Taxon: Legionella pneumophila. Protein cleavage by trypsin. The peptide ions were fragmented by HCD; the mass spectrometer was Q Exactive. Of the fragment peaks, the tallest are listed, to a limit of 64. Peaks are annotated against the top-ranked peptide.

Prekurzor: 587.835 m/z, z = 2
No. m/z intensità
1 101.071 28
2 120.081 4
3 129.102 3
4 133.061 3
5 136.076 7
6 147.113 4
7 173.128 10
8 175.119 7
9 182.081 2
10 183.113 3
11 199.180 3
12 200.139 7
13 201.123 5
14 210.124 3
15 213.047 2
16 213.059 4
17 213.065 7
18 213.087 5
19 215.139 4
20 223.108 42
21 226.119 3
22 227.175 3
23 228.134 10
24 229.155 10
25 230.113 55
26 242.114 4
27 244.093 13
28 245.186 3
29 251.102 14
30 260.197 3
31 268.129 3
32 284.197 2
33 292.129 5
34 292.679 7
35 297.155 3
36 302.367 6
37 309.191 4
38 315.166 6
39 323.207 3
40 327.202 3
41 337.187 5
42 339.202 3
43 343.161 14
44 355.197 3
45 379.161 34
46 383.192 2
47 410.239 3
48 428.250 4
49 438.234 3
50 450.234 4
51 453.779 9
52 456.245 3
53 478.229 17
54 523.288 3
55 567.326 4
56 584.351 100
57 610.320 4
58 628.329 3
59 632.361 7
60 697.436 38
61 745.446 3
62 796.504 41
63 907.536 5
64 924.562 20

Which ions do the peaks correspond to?
175.119 = y1 +R; 584.351 = y5; 292.679 = y5++; 697.436 = y6 +I; 796.504 = y7 +V; 924.562 = y8 +Q; 251.102 = b2 +SY; 379.161 = b3 +Q; 478.229 = b4 +V; 567.326 = y5-NH3; 907.536 = y8-NH3; 223.108 = a2; 450.234 = a4; 200.139 = int QV-CO; 226.119 = int PQ; 228.134 = int QV; 292.129 = int YQ; 339.202 = int IPQ; 410.239 = int PQLA; 101.071 = Imm-Q; 136.076 = Imm-Y

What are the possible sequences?
1) SYQVIPQLAR [high]

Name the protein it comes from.
Efflux RND transporter permease subunit (O6C86_09750, A0AAP3HE87), residues 738 to 747; it is shared, with other genes numbering 5.

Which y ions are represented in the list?
y1, y5, y6, y7 and y8.

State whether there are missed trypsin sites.
The peptide contains none.